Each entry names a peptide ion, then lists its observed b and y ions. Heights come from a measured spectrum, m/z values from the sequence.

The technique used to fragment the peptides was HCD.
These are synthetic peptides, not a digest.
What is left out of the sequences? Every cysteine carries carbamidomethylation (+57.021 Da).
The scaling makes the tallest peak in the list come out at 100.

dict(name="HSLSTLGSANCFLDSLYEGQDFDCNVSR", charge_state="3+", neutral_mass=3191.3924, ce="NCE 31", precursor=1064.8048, mz_array=[175.119,213.111,225.098,262.151,338.182,361.219,392.203,425.214,449.198,475.262,526.262,564.759,599.251,635.293,638.293,639.346,694.835,696.367,750.320,783.400,795.865,801.846,854.437,897.388,933.938,968.480,1012.415,1128.510,1140.474,1197.495,1275.579,1326.538,1388.663,1416.597,1489.601,1590.722,1602.685,1689.717,1703.806,1866.869], intensity_array=[18,4,5,51,4,20,2,8,3,8,10,33,8,25,8,29,9,13,28,13,6,2,10,16,8,16,30,16,12,100,19,50,11,1,50,9,2,1,7,7], label=["y1","b4++","b2","y2","b3","y3","b8++","b4","y7++","y4","b5","b11++","y10++","y5","b12++","b6","b13++","b7","y6","b8","b15++","y13++","b9","y7","b17++","b10","y8","b11","y9","y10","b12","y11","b13","b25++","y12","b15","y13","y14","b16","b17"])

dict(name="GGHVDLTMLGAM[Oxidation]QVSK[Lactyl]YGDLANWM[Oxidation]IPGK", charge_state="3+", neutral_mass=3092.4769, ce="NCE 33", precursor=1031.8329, mz_array=[147.113,204.134,252.109,301.187,351.178,414.271,466.204,491.245,526.763,561.307,579.289,680.336,747.386,811.377,861.429,924.461,932.466,981.482,1045.550,1052.519,1081.516,1199.555,1217.598,1380.662,1426.682,1513.714,1667.810], intensity_array=[15,22,14,100,7,12,9,4,4,5,8,12,7,14,12,21,12,12,7,19,5,6,18,16,9,7,7], label=["y1","y2","b3","y3","b4","y4","b5","b10++","b11++","y5","b6","b7","y6","b8","y7","b9","y8","b10","y9","b11","b20++","b12","y11","y12","b14","b15","y14"])

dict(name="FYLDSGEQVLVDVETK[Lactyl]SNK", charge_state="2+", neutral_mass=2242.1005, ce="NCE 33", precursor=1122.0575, mz_array=[147.113,261.156,311.139,348.188,539.250,548.304,649.352,778.394,812.346,877.463,992.490,1091.558,1204.642,1303.710,1431.769], intensity_array=[21,27,90,58,10,41,69,39,10,37,100,36,51,25,15], label=["y1","y2","b2","y3","b4","y4","y5","y6","b7","y7","y8","y9","y10","y11","y12"])

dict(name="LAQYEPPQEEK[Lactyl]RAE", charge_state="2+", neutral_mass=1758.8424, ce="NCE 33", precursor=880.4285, mz_array=[185.128,313.187,476.250,529.759,575.315,578.286,605.293,704.357,833.400,961.458,1058.511,1155.564,1284.607,1447.670], intensity_array=[5,14,3,5,5,32,1,6,4,3,13,100,11,9], label=["b2","b3","b4","y8++","y4","y9++","b5","y5","y6","y7","y8","y9","y10","y11"])

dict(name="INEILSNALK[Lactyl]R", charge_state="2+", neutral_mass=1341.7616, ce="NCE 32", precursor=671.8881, mz_array=[175.119,228.134,357.177,375.235,437.261,470.261,558.325,559.356,584.832,670.377,673.399,760.431,873.515,986.599,1115.642], intensity_array=[40,77,100,14,8,22,8,4,2,2,17,55,84,15,11], label=["y1","b2","b3","y2","y7++","b4","y9++","y4","b10++","b6","y5","y6","y7","y8","y9"])

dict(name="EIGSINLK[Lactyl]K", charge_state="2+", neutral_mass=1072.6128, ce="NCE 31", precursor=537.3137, mz_array=[147.113,243.134,300.155,344.224,347.229,387.740,416.250,460.313,472.792,574.356,614.314,687.440,727.398,774.472,831.493,944.578], intensity_array=[34,25,2,5,47,2,2,24,1,74,1,30,1,15,100,1], label=["y1","b2","b3","y5++","y2","y6++","y7++","y3","y8++","y4","b6","y5","b7","y6","y7","y8"])

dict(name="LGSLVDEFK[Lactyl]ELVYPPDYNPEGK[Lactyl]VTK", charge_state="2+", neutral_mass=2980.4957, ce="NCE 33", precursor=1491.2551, mz_array=[147.113,258.145,347.229,371.229,470.297,585.324,830.462,861.435,944.505,1061.551,1107.568,1190.594,1222.595,1319.648,1416.701,1579.764], intensity_array=[13,10,6,8,4,5,45,6,8,9,11,11,6,8,100,20], label=["y1","b3","y3","b4","b5","b6","y7","b8","y8","b9","y9","b10","y10","y11","y12","y13"])

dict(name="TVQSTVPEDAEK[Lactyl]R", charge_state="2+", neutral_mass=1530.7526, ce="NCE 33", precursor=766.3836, mz_array=[175.119,201.123,329.182,375.235,416.214,458.722,575.315,690.342,916.437,1015.505,1116.553,1203.585,1331.644], intensity_array=[15,12,9,6,2,3,10,4,100,15,9,18,6], label=["y1","b2","b3","y2","b4","y7++","y4","y5","y7","y8","y9","y10","y11"])

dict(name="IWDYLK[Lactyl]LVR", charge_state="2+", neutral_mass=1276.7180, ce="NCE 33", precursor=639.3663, mz_array=[175.119,274.187,300.171,387.271,415.198,578.261,587.388,700.472,863.535,978.562,1164.641], intensity_array=[14,6,11,7,8,1,16,14,31,100,22], label=["y1","y2","b2","y3","b3","b4","y4","y5","y6","y7","y8"])

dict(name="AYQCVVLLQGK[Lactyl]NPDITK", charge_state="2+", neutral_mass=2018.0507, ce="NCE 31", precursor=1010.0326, mz_array=[147.113,235.108,248.160,361.245,363.166,573.324,687.367,699.404,887.483,936.980,944.505,1072.563,1185.647,1298.731,1397.800,1496.868], intensity_array=[23,48,52,10,39,100,37,1,16,3,89,65,84,70,34,9], label=["y1","b2","y2","y3","b3","y5","y6","y12++","y7","b16++","y8","y9","y10","y11","y12","y13"])

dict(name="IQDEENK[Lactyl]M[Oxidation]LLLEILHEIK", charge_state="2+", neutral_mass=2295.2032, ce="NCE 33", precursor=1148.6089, mz_array=[147.113,242.150,357.177,389.239,526.298,639.382,752.466,881.509,929.421,994.593,1107.677,1220.761,1367.797], intensity_array=[47,81,100,31,76,70,59,58,24,76,63,79,32], label=["y1","b2","b3","y3","y4","y5","y6","y7","b7","y8","y9","y10","y11"])

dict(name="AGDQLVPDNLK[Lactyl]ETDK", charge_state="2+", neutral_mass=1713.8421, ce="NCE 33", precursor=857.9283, mz_array=[129.066,147.113,244.093,262.140,363.187,372.151,485.235,492.230,566.280,584.304,692.346,793.899,805.430,919.473,1034.500,1131.553,1230.621,1343.705], intensity_array=[2,6,25,5,4,17,20,8,5,6,12,2,3,9,2,100,18,4], label=["b2","y1","b3","y2","y3","b4","b5","y4","y9++","b6","y5","y13++","y6","y7","y8","y9","y10","y11"])